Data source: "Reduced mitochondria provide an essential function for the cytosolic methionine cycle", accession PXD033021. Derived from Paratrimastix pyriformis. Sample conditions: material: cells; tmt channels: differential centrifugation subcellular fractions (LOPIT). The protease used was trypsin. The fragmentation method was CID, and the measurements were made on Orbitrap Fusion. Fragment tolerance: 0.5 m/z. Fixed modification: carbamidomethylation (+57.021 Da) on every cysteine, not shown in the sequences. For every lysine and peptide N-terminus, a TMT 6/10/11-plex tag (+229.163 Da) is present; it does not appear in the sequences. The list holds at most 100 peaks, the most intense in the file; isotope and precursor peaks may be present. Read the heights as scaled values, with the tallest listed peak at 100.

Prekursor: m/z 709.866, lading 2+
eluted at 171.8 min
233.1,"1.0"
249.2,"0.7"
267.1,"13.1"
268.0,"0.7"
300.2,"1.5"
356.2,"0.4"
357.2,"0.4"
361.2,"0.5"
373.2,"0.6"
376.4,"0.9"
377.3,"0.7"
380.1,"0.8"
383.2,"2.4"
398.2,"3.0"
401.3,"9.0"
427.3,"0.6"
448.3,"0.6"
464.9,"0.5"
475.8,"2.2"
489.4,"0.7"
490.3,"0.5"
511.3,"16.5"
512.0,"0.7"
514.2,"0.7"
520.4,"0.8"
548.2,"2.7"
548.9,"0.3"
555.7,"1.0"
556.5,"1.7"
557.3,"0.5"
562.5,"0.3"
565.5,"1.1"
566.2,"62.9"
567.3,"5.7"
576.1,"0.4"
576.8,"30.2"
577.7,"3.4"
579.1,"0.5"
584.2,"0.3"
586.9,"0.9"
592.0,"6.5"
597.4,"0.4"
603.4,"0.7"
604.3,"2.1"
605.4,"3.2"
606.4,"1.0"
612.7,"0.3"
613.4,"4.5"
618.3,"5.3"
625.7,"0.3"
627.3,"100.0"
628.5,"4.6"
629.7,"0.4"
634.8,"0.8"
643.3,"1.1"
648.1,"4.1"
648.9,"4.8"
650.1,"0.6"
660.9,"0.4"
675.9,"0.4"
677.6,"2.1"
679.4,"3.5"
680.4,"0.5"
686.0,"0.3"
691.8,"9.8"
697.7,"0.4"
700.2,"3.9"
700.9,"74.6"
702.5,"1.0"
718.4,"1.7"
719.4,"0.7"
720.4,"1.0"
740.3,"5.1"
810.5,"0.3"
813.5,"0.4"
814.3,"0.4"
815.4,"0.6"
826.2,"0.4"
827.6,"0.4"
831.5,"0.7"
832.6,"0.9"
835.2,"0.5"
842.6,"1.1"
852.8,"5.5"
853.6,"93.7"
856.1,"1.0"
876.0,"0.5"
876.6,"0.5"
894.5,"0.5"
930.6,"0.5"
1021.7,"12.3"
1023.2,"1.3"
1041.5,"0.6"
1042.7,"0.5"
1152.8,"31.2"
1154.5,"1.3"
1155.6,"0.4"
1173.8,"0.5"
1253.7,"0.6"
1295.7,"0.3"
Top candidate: FAEYLPAMTF, probability 0.99
Mods: only the fixed ones | Formula: C66[13C]4H100N11[15N]O17S | Theoretical neutral mass: 1417.7155 Da | Bond coverage: 4 of 9 | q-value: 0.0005 | From protein: Narbonolide/10-deoxymethynolide synthase PikA1 (PAPYR_8948, A0ABQ8U9J5) | Species: Paratrimastix pyriformis | Precursor neutral mass: 1417.717 Da | Cleavage: one end was not made by the enzyme | Order not fixed by the main ion series: F1-Y4, P6-A7, T9-F10
Fragment matches:
267.1 → y2
398.2 → y3
548.2 → y5-18
566.2 → y5
567.3 → y5 iso1
679.4 → y6
680.4 → y6 iso1
700.9 → parent-18^2
740.3 → b4
853.6 → b5
1021.7 → b7
1152.8 → b8